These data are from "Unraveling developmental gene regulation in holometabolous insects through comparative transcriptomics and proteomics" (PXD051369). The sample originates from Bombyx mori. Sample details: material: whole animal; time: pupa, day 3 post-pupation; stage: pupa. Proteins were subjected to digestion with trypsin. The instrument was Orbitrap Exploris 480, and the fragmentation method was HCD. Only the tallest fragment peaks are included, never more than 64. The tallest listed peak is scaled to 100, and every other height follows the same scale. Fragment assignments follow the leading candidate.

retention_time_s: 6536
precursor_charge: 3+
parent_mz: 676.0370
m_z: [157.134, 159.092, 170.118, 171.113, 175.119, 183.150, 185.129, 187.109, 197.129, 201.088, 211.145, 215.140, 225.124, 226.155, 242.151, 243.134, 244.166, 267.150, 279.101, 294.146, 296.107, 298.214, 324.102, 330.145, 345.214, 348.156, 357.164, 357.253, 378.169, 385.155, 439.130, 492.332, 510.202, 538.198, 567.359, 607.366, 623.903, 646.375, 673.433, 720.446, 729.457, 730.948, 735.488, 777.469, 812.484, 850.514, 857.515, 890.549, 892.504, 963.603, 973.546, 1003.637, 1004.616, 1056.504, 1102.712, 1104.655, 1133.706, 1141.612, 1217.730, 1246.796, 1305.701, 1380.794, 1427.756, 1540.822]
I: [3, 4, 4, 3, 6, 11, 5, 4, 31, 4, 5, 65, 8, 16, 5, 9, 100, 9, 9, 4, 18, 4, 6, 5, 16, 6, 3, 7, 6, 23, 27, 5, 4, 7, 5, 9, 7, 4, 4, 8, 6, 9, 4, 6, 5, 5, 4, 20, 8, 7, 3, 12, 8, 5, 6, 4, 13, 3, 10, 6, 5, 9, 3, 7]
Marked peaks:
| m/z | ion |
|---|---|
| 244.17 | y2 |
| 357.25 | y3 |
| 735.49 | y6 |
| 850.51 | y7 |
| 963.60 | y8 |
| 1133.71 | y10 |
| 567.36 | y10++ |
| 1246.80 | y11 |
| 623.90 | y11++ |
| 673.43 | y12++ |
| 730.95 | y13++ |
| 812.48 | y14++ |
| 892.50 | y15++ |
| 243.13 | b2 |
| 226.16 | y2-H2O |
| 225.12 | b2-H2O |
| 385.16 | b3-H2O |
| 215.14 | a2 |
| 171.11 | internal LG |
| 183.15 | internal IP-CO |
| 211.15 | internal IP |
| 279.10 | internal YD |
| 296.11 | internal C[Carbamidomethyl]Y-CO |
| 324.10 | internal C[Carbamidomethyl]Y |
| 378.17 | internal YDV |
| 439.13 | internal C[Carbamidomethyl]YD |
| 492.33 | internal KHLI |
| 538.20 | internal C[Carbamidomethyl]YDV |
Interpretation: EIC[Carbamidomethyl]YDVLGLLDKHLIPK 90%
Chemical formula: C93H152N22O26S; Precursor error: -3.8 ppm; Matched intensity: 61%; Cleavages seen: 11 of 16; Neutral mass: 2025.089 Da